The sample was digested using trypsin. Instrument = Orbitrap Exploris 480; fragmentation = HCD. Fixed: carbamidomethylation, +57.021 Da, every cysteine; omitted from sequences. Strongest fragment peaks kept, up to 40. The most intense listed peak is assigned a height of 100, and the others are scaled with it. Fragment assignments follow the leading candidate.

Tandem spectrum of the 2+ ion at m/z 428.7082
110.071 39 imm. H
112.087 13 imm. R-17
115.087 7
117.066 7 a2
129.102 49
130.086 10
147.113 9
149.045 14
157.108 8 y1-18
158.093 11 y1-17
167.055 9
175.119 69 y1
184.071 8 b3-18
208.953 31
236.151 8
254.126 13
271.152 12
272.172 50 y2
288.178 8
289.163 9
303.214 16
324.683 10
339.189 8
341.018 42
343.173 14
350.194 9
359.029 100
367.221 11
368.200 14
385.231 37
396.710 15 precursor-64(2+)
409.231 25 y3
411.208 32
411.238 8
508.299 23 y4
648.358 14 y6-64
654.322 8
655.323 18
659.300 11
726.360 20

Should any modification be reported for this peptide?
Yes, this peptide carries oxidation on M4.

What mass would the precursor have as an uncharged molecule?
The value is 855.402 Da, the product of (m/z − 1.00728) and 2.

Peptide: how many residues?
8 amino acid residues.

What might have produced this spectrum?
  GSGM[+15.9949]VHPR 99%

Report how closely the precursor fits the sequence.
Theoretical m/z = 428.7083, thus error = -0.3 ppm.

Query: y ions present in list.
y1, y2, y3 and y4.

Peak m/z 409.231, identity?
The peak at m/z 409.231 belongs to y3, i.e. the last 3 residues (HPR), charge 1+.